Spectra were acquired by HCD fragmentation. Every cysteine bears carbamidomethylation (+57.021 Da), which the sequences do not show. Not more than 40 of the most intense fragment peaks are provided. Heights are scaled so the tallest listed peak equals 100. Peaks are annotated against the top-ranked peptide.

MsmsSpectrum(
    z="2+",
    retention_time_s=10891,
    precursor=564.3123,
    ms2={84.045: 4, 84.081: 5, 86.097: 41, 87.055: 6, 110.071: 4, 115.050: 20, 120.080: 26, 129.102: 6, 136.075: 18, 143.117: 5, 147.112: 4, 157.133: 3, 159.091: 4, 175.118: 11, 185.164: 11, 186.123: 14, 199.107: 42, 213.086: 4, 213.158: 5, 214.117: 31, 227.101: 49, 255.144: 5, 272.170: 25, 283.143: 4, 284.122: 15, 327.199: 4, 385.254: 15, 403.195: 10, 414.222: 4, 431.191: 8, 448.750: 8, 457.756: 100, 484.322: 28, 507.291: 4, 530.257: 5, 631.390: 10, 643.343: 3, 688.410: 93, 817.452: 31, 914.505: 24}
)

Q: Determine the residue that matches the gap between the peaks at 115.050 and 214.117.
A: Between the peaks lies a gap of 99.067, matching valine (V), for which the residue mass is 99.068.

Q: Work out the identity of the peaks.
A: y1 = 175.12; y2 = 272.17; y3 = 385.25; y4 = 484.32; y5 = 631.39; y6 = 688.41; y7 = 817.45; y8 = 914.51; y8(2+) = 457.76; y9(2+) = 507.29; b1 = 115.05; b2 = 214.12; y2-NH3 = 255.14; y8-H2O(2+) = 448.75; a1 = 87.06; a2 = 186.12; VI-CO internal = 185.16; PE-CO internal = 199.11; VI internal = 213.16; PE internal = 227.10; PEG internal = 284.12; PEGF internal = 431.19; PEGFV internal = 530.26; PEGFVI internal = 643.34; imm(E-H2O) = 84.05; imm(L/I) = 86.10; imm(F) = 120.08

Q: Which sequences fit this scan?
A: [+43.0058]-AVPEGFVIPR
Reliability: confident, 99%

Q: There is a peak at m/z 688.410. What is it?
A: m/z 688.410 is assigned as y6, that is, the last 6 residues (GFVIPR), charge 1+.

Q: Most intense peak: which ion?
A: m/z 457.756, ion y8(2+), the last 8 residues (PEGFVIPR), charge 2+.

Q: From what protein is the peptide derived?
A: Nicotinamide phosphoribosyltransferase (NAMPT, P43490), residues 118 to 127.